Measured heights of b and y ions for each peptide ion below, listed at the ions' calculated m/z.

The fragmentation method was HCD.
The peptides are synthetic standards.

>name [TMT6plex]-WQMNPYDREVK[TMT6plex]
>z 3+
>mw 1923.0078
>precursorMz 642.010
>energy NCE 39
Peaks
376.276 = 789 = y1
380.748 = 999 = y4²⁺
416.250 = 420 = b1
438.261 = 70 = y5²⁺
475.344 = 400 = y2
544.308 = 679 = b2
568.319 = 250 = y7²⁺
604.387 = 350 = y3
625.341 = 60 = y8²⁺
660.821 = 100 = b8²⁺
675.349 = 410 = b3
690.861 = 160 = y9²⁺
725.343 = 70 = b9²⁺
754.890 = 260 = y10²⁺
760.488 = 140 = y4
774.877 = 60 = b10²⁺
789.392 = 619 = b4
886.444 = 140 = b5
1049.508 = 30 = b6
1135.631 = 90 = y7
1164.535 = 100 = b7
1380.714 = 30 = y9

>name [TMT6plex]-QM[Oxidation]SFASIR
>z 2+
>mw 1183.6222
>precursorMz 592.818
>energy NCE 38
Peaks
175.119 = 404 = y1
288.203 = 48 = y2
358.229 = 166 = b1
375.235 = 24 = y3
446.272 = 24 = y4
592.296 = 48 = b3
593.341 = 999 = y5
680.373 = 95 = y6
739.365 = 48 = b4
810.402 = 24 = b5
897.434 = 48 = b6

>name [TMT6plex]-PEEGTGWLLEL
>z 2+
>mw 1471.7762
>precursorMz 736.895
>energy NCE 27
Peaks
132.102 = 49 = y1
261.145 = 231 = y2
374.229 = 158 = y3
487.313 = 73 = y4
585.308 = 49 = b3
743.377 = 134 = b5
800.399 = 426 = b6
986.478 = 999 = b7
1099.562 = 975 = b8
1212.646 = 463 = b9

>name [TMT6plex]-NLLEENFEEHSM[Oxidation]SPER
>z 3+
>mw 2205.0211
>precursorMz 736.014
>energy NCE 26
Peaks
175.119 = 440 = y1
304.162 = 30 = y2
344.213 = 110 = b1
401.214 = 230 = y3
430.190 = 649 = y7²⁺
457.297 = 240 = b2
488.246 = 280 = y4
494.711 = 330 = y8²⁺
559.233 = 140 = y9²⁺
570.381 = 470 = b3
632.767 = 250 = y10²⁺
635.282 = 230 = y5
689.788 = 270 = y11²⁺
699.424 = 659 = b4
722.314 = 999 = y6
742.865 = 589 = b10²⁺
754.310 = 130 = y12²⁺
786.381 = 340 = b11²⁺
828.466 = 559 = b5
859.373 = 549 = y7
859.898 = 200 = b12²⁺
875.373 = 70 = y14²⁺
903.414 = 230 = b13²⁺
942.509 = 919 = b6
988.415 = 350 = y8
1016.462 = 370 = b15²⁺
1089.578 = 240 = b7
1117.458 = 290 = y9
1218.620 = 360 = b8
1264.526 = 60 = y10
1347.663 = 450 = b9
1378.569 = 50 = y11

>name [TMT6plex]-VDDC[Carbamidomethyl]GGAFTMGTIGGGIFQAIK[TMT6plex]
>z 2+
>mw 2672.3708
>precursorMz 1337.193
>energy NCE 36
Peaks
329.239 = 180 = b1
376.276 = 999 = y1
444.266 = 450 = b2
489.360 = 390 = y2
559.292 = 659 = b3
560.397 = 579 = y3
688.456 = 300 = y4
719.323 = 220 = b4
776.345 = 290 = b5
833.366 = 390 = b6
835.524 = 340 = y5
904.403 = 689 = b7
1005.629 = 150 = y7
1051.472 = 559 = b8
1062.651 = 200 = y8
1119.672 = 709 = y9
1152.519 = 440 = b9
1232.756 = 220 = y10
1283.560 = 240 = b10
1441.629 = 250 = b12
1554.713 = 170 = b13

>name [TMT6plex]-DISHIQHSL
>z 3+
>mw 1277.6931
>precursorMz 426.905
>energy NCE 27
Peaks
110.071 = 999 = imm(H)
132.102 = 230 = y1
219.134 = 539 = y2
341.690 = 619 = b4²⁺
345.197 = 549 = b1
356.193 = 210 = y3
367.701 = 120 = y6²⁺
398.232 = 220 = b5²⁺
411.217 = 50 = y7²⁺
458.281 = 250 = b2
462.261 = 689 = b6²⁺
467.759 = 50 = y8²⁺
484.251 = 100 = y4
530.790 = 619 = b7²⁺
545.313 = 759 = b3
574.307 = 270 = b8²⁺
597.336 = 230 = y5
682.372 = 300 = b4
734.394 = 50 = y6
795.456 = 190 = b5
821.426 = 20 = y7
923.515 = 270 = b6

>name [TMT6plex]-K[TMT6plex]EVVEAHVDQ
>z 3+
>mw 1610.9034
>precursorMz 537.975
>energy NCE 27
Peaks
147.076 = 285 = y1
262.103 = 357 = y2
294.218 = 48 = b1²⁺
358.739 = 48 = b2²⁺
361.172 = 95 = y3
408.273 = 48 = b3²⁺
457.807 = 48 = b4²⁺
498.231 = 24 = y4
522.329 = 428 = b5²⁺
557.847 = 857 = b6²⁺
569.268 = 71 = y5
626.377 = 999 = b7²⁺
675.911 = 285 = b8²⁺
733.424 = 238 = b9²⁺
1114.687 = 48 = b6

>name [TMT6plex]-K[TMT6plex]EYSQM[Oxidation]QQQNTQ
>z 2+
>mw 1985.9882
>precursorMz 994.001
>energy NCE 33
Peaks
147.076 = 170 = y1
248.124 = 170 = y2
362.167 = 60 = y3
490.226 = 130 = y4
587.428 = 160 = b1
618.284 = 100 = y5
621.334 = 70 = b6²⁺
685.363 = 230 = b7²⁺
716.471 = 140 = b2
749.392 = 450 = b8²⁺
813.422 = 879 = b9²⁺
870.443 = 999 = b10²⁺
879.534 = 110 = b3
920.967 = 470 = b11²⁺
966.566 = 110 = b4
1094.625 = 170 = b5
1241.660 = 110 = b6
1369.719 = 130 = b7
1497.777 = 150 = b8

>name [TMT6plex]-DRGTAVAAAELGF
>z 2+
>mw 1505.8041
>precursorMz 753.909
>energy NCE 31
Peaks
166.086 = 50 = y1
223.108 = 60 = y2
336.192 = 40 = y3
345.197 = 20 = b1
415.240 = 20 = b6²⁺
450.759 = 50 = b7²⁺
486.277 = 130 = b8²⁺
521.796 = 200 = b9²⁺
586.317 = 999 = b10²⁺
642.859 = 380 = b11²⁺
671.370 = 270 = b12²⁺
829.473 = 30 = b6
900.510 = 30 = b7
971.547 = 40 = b8
1042.584 = 50 = b9
1171.627 = 130 = b10
1284.711 = 10 = b11

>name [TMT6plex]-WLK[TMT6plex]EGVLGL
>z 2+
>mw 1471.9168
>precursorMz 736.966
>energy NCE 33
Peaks
132.102 = 10 = y1
189.123 = 20 = y2
302.207 = 40 = y3
416.250 = 170 = b1
508.321 = 250 = b4²⁺
529.334 = 80 = b2
536.831 = 270 = b5²⁺
586.366 = 999 = b6²⁺
642.908 = 979 = b7²⁺
671.418 = 380 = b8²⁺
886.591 = 10 = b3
944.598 = 60 = y7
1015.634 = 30 = b4
1057.682 = 70 = y8
1072.656 = 10 = b5
1171.724 = 30 = b6

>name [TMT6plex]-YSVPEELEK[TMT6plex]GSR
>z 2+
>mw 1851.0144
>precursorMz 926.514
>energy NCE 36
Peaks
175.119 = 130 = y1
319.172 = 30 = y3
393.234 = 330 = b1
480.266 = 749 = b2
524.303 = 20 = y7²⁺
579.334 = 450 = b3
637.351 = 130 = y9²⁺
676.430 = 200 = y4
686.885 = 50 = y10²⁺
730.401 = 20 = y11²⁺
767.432 = 30 = b9²⁺
839.459 = 60 = b11²⁺
934.472 = 80 = b6
1047.600 = 160 = y7
1176.642 = 120 = y8
1273.695 = 999 = y9
1372.763 = 130 = y10
1459.795 = 230 = y11

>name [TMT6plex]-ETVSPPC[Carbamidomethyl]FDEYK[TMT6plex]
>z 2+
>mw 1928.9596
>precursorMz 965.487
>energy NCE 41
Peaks
359.213 = 789 = b1
376.276 = 380 = y1
460.260 = 999 = b2
539.339 = 350 = y2
559.329 = 470 = b3
594.284 = 20 = y7²⁺
642.810 = 40 = y8²⁺
646.361 = 390 = b4
668.382 = 320 = y3
743.414 = 30 = b5
783.409 = 140 = y4
930.477 = 120 = y5
1000.497 = 10 = b7
1090.508 = 80 = y6
1187.560 = 180 = y7
1262.592 = 20 = b9
1284.613 = 150 = y8
1371.645 = 40 = y9